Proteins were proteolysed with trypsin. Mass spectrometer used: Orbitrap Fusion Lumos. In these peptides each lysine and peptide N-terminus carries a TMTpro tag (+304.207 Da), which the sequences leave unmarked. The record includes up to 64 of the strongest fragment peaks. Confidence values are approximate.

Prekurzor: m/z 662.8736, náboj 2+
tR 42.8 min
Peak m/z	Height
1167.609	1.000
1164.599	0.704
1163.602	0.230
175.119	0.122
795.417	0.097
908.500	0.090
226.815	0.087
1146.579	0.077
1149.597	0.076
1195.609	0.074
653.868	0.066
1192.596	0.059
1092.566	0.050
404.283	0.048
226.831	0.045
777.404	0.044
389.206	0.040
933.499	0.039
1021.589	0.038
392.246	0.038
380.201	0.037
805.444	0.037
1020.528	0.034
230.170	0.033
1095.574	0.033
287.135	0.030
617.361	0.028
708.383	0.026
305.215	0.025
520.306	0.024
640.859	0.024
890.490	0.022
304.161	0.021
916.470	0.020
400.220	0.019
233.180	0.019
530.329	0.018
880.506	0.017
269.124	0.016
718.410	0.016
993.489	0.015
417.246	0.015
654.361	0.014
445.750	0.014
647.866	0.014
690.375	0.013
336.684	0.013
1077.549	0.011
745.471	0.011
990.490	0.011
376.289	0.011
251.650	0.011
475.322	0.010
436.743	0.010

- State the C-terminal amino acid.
  Arginine, i.e. R.

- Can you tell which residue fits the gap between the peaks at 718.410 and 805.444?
  Subtraction gives 87.034, which matches the residue mass of serine (S) (87.032).

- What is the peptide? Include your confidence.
  SQSTSLIER (99%)

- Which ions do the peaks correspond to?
  y1 175.119; y2-NH3 287.135; y2 304.161; whole tag 305.215; int STSL 389.206; b1 392.246; y3-NH3 400.220; y3 417.246; b2 520.306; y4 530.329; y5 617.361; precursor-H2O++ 653.868; precursor-NH3++ 654.361; b4-H2O 690.375; b4 708.383; y6 718.410; b5-H2O 777.404; b5 795.417; y7 805.444; a6 880.506; b6-H2O 890.490; b6 908.500; y8-NH3 916.470; y8 933.499; b7 1021.589

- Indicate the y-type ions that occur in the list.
  y1, y2, y3, y4, y5, y6, y7 and y8.

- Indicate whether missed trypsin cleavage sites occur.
  None were missed.

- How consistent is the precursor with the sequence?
  The calculated value is m/z 662.8732, and the resulting error is +0.6 ppm.

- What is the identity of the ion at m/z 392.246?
  The peak at m/z 392.246 is the ion b1, which here means the first residue (S), charge 1+.